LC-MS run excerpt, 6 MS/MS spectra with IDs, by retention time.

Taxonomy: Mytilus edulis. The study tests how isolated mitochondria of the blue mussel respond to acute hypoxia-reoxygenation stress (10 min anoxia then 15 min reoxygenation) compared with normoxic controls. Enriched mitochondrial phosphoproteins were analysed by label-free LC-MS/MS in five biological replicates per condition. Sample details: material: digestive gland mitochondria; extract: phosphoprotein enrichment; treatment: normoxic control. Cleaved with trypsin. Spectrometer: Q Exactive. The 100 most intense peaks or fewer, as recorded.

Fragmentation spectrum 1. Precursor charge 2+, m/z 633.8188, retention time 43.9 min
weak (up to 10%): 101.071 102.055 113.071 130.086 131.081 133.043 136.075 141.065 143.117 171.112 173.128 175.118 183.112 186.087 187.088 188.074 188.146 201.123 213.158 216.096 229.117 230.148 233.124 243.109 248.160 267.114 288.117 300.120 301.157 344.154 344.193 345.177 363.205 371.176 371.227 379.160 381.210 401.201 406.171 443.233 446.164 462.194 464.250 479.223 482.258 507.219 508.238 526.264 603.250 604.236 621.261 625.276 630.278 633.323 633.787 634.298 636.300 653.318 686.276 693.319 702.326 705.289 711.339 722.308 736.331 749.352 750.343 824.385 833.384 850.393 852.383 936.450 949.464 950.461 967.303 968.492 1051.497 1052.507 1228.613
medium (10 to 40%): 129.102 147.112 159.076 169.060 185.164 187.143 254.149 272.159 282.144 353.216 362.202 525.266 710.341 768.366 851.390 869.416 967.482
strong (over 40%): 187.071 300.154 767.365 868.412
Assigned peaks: 147.112 [y1+], 248.160 [y2+], 362.202 [y3+], 525.266 [y4+], 653.318 [y5+], 710.341 [y6+], 767.365 [y7+], 868.412 [y8+], 967.482 [y9+], 187.071 [b2+], 300.154 [b3+], 129.102 [y1-H2O+], 130.086 [y1-NH3+], 230.148 [y2-H2O+], 344.193 [y3-H2O+], 345.177 [y3-NH3+], 508.238 [y4-NH3+], 636.300 [y5-NH3+], 693.319 [y6-NH3+], 749.352 [y7-H2O+], 750.343 [y7-NH3+], 851.390 [y8-NH3+], 949.464 [y9-H2O+], 169.060 [b2-H2O+], 282.144 [b3-H2O+], 381.210 [b4-H2O+], 482.258 [b5-H2O+], 102.055 [a1+], 159.076 [a2+], 272.159 [a3+], 143.117 [internal-GL-CO], 171.112 [internal-GL], 173.128 [internal-VT-CO], 183.112 [internal-VT-H2O], 185.164 [internal-LV-CO], 186.087 [internal-GQ], 201.123 [internal-VT], 213.158 [internal-LV], 216.096 [internal-NT], 243.109 [internal-GGQ], 344.154 [internal-TGGQ], 371.227 [internal-GLVT], 379.160 [internal-YNT], 406.171 [internal-QYN], 507.219 [internal-QYNT], 101.071 [Q immonium], 136.075 [Y immonium], 188.074 [b2+ 13C], 301.157 [b3+ 13C], 363.205 [y3+ 13C], 711.339 [y6+ 13C], 768.366 [y7+ 13C], 869.416 [y8+ 13C], 950.461 [y9-H2O+ 13C], 968.492 [y9+ 13C]
Assignment: EGLVTGGQYNTK
P(correct): 99%
Protein's organism: Mytilus edulis
Residues the ladder does not order: E1-G2

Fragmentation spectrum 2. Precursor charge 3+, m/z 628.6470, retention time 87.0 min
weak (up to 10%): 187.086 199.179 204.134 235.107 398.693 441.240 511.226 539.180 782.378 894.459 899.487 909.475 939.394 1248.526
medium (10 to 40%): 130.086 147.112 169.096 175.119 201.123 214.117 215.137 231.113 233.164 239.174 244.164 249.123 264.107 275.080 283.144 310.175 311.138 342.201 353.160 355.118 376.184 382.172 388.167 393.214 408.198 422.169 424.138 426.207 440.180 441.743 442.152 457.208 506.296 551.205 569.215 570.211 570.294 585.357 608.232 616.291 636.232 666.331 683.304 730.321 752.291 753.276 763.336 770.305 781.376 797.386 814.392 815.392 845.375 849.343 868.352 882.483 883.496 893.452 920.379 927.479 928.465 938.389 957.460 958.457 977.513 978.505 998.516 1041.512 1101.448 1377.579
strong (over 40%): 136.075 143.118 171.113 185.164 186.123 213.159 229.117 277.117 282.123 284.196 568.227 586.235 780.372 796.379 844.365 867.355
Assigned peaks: 147.112 [y1+], 310.175 [y2+], 457.208 [y3+], 570.294 [y4+], 730.321 [y5+], 844.365 [y6+], 229.117 [b2+], 616.291 [b6+], 814.392 [b8+], 927.479 [b9+], 130.086 [y1-NH3+], 393.214 [y3-CH4SO+], 440.180 [y3-NH3+], 506.296 [y4-CH4SO+], 780.372 [y6-CH4SO+], 893.452 [y7-CH4SO+], 796.379 [b8-H2O+], 398.693 [b8-H2O++], 201.123 [a2+], 388.167 [internal-LNC[+57.0215]], 136.075 [Y immonium], 781.376 [y6-CH4SO+ 13C], 782.378 [y6-CH4SO+ 13C2], 797.386 [b8-H2O+ 13C], 815.392 [b8+ 13C], 845.375 [y6+ 13C], 894.459 [y7-CH4SO+ 13C]
Assignment: IDKDGSPTLLNC[+57.0215]LM[+15.9949]YK
P(correct): 99%
Protein's organism: Mytilus edulis
Residues the ladder does not order: I1-D2, K3-S6, P7-T8

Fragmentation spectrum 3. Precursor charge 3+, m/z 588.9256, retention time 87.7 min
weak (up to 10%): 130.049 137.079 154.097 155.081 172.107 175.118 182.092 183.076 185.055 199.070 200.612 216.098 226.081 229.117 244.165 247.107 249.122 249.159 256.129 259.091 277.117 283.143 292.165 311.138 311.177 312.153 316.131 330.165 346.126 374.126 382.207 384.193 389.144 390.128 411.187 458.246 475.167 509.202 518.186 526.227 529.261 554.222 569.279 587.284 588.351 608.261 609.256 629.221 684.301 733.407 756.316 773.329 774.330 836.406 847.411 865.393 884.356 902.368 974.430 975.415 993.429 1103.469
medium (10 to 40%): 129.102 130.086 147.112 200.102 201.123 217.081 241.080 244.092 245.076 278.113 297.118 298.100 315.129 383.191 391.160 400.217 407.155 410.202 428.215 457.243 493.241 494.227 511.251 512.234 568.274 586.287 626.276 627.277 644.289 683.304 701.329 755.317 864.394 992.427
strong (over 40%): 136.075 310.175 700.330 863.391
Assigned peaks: 147.112 [y1+], 310.175 [y2+], 457.243 [y3+], 586.287 [y4+], 700.330 [y5+], 863.391 [y6+], 992.427 [y7+], 200.102 [b2+], 315.129 [b3+], 428.215 [b4+], 529.261 [b5+], 644.289 [b6+], 773.329 [b7+], 902.368 [b8+], 129.102 [y1-H2O+], 130.086 [y1-NH3+], 292.165 [y2-H2O+], 568.274 [y4-H2O+], 683.304 [y5-NH3+], 974.430 [y7-H2O+], 975.415 [y7-NH3+], 1103.469 [y8-H2O+], 182.092 [b2-H2O+], 183.076 [b2-NH3+], 297.118 [b3-H2O+], 298.100 [b3-NH3+], 410.202 [b4-H2O+], 411.187 [b4-NH3+], 511.251 [b5-H2O+], 512.234 [b5-NH3+], 626.276 [b6-H2O+], 755.317 [b7-H2O+], 884.356 [b8-H2O+], 172.107 [a2+], 400.217 [a4+], 199.070 [internal-TD-H2O], 201.123 [internal-DI-CO], 216.098 [internal-NE-CO], 217.081 [internal-TD], 226.081 [internal-NE-H2O], 229.117 [internal-DI], 241.080 [internal-EE-H2O], 244.092 [internal-NE], 245.076 [internal-DE], 249.122 [internal-EF-CO], 259.091 [internal-EE], 277.117 [internal-EF], 278.113 [internal-YN], 283.143 [internal-FY-CO], 311.138 [internal-FY], 312.153 [internal-DIT-H2O], 330.165 [internal-DIT], 346.126 [internal-TDE], 389.144 [internal-EYN-H2O], 391.160 [internal-NEF], 407.155 [internal-EYN], 475.167 [internal-TDEE], 554.222 [internal-YNEF], 136.075 [Y immonium], 137.079 [Y immonium 13C], 311.177 [y2+ 13C], 316.131 [b3+ 13C], 458.246 [y3+ 13C], 569.279 [y4-H2O+ 13C], 587.284 [y4+ 13C], 627.277 [b6-H2O+ 13C], 684.301 [y5-NH3+ 13C], 701.329 [y5+ 13C], 756.316 [b7-H2O+ 13C], 774.330 [b7+ 13C], 864.394 [y6+ 13C], 865.393 [y6+ 13C2], 993.429 [y7+ 13C]
Assignment: QADITDEEYNEFYK
P(correct): 99%
Protein's organism: Mytilus edulis
Residues the ladder does not order: Q1-A2

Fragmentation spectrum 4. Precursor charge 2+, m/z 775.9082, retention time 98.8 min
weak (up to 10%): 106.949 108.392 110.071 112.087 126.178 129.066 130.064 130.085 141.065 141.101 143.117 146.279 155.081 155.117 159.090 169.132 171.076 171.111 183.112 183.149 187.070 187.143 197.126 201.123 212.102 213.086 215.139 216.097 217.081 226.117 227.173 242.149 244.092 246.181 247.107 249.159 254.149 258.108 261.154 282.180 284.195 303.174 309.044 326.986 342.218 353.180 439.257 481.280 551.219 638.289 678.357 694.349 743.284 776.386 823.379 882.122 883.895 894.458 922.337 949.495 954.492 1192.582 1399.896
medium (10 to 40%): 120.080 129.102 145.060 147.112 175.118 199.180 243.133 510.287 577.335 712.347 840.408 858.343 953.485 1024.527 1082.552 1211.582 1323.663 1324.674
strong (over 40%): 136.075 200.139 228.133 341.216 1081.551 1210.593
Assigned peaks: 147.112 [y1+], 246.181 [y2+], 510.287 [y4+], 712.347 [y6+], 840.408 [y7+], 953.485 [y8+], 1024.527 [y9+], 1081.551 [y10+], 1210.593 [y11+], 1323.663 [y12+], 228.133 [b2+], 341.216 [b3+], 129.102 [y1-H2O+], 130.085 [y1-NH3+], 823.379 [y7-NH3+], 1192.582 [y11-H2O+], 200.139 [a2+], 129.066 [internal-GA], 183.112 [internal-TV-H2O], 187.070 [internal-EG], 199.180 [internal-LL-CO], 201.123 [internal-TV], 215.139 [internal-LE-CO], 216.097 [internal-QS], 227.173 [internal-LL], 242.149 [internal-LQ], 243.133 [internal-LE], 258.108 [internal-EGA], 136.075 [Y immonium], 342.218 [b3+ 13C], 954.492 [y8+ 13C], 1082.552 [y10+ 13C], 1324.674 [y12+ 13C]
Assignment: NLLEGALQSDYTVK
P(correct): 99%
Protein's organism: Mytilus edulis
Residues the ladder does not order: N1-L2, S9-D10, Y11-T12

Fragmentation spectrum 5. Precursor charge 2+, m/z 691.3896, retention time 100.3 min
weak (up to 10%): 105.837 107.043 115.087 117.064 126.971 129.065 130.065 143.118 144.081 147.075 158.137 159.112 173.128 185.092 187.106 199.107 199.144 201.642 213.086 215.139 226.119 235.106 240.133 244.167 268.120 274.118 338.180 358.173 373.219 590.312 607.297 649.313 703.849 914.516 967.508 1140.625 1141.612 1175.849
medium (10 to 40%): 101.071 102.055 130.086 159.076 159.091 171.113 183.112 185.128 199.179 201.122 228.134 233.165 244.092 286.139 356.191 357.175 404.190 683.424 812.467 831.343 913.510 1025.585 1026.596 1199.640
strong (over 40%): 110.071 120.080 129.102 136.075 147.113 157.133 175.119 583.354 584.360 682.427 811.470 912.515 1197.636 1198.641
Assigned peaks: 175.119 [y1+], 373.219 [y3+], 583.354 [y5+], 682.427 [y6+], 811.470 [y7+], 912.515 [y8+], 1025.585 [y9+], 1140.625 [y10+], 1197.636 [y11+], 185.128 [b2+], 357.175 [b4+], 356.191 [y3-NH3+], 590.312 [y11-H2O++], 157.133 [a2+], 143.118 [internal-IG-CO], 171.113 [internal-IG], 199.107 [internal-PT], 215.139 [internal-LT], 286.139 [internal-IGD], 102.055 [E immonium], 158.137 [a2+ 13C], 584.360 [y5+ 13C], 683.424 [y6+ 13C], 812.467 [y7+ 13C], 1026.596 [y9+ 13C], 1198.641 [y11+ 13C], 1199.640 [y11+ 13C2]
Assignment: AIGDLTEVPLPTR
P(correct): 99%
Protein's organism: Mytilus edulis
Residues the ladder does not order: A1-I2, P9-L10, P11-T12

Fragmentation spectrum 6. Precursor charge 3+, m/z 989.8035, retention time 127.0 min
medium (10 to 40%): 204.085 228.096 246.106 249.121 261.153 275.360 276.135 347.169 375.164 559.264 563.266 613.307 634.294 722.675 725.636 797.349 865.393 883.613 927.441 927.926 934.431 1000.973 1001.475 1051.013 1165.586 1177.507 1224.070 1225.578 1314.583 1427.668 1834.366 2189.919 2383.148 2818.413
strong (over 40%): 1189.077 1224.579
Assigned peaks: 563.266 [y5+], 634.294 [y6+], 934.431 [y8+], 1177.507 [y10+], 1314.583 [y11+], 927.441 [y16++], 1000.973 [y17++], 1224.070 [y21++], 246.106 [b3+], 1427.668 [b13+], 228.096 [b3-H2O+], 375.164 [b4-H2O+], 347.169 [internal-FQA], 1001.475 [y17++ 13C], 1224.579 [y21++ 13C]
Assignment: SGTFQAFEVFGQQLLHNEHYASDDVK
P(correct): 90%
Protein's organism: Mytilus edulis
Residues the ladder does not order: S1-T3, F4-Q5, A6-V9, G11-Q13, N17-E18, H19-Y20, S22-K26